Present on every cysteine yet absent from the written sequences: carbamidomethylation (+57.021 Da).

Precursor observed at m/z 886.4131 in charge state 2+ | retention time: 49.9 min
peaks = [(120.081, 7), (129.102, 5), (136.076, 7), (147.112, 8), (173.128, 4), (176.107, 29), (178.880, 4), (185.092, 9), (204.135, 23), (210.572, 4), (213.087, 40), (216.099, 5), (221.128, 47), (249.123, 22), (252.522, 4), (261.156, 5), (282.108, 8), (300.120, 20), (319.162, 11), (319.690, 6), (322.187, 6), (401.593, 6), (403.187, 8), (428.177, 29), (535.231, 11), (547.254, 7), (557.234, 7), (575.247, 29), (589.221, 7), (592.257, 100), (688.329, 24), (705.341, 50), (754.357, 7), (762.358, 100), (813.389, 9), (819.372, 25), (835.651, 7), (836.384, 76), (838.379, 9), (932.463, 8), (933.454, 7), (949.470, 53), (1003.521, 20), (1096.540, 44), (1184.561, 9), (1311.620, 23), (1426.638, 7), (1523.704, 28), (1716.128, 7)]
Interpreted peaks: y1 +K = 147.11, y2 +G = 204.14, y3 +D = 319.16, y5 +SE = 535.23, y6 +G = 592.26, y7 +I = 705.34, y8 +M = 836.38, y9 +I = 949.47, y10 +F = 1096.54, y12 +SQ = 1311.62, y13 +D = 1426.64, y14 +P = 1523.70, y14 2+ = 762.36, b2 +FT = 249.12, y1-H2O = 129.10, a2 = 221.13, int. PD-CO = 185.09, int. PD = 213.09, int. SQ = 216.10, int. PDS-H2O = 282.11, int. PDS = 300.12, int. PDSQ = 428.18, int. PDSQF = 575.25, int. PDSQFI = 688.33, Imm-F = 120.08
Putative peptide: FTPDSQFIMIGSEDGK
Match confidence: 99%
Lower-ranked matches: none
Formula: C78H118N18O27S | Calculated monoisotopic mass: 1770.8135 Da | Intensity explained: 78% | Protein match: WD repeat-containing protein 82 (WDR82, Q6UXN9) | Species: Homo sapiens | Order taken from the database: F1-T2, S5-Q6, S12-E13

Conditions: Sample: Homo sapiens. Tandem mass spectra were obtained by HCD.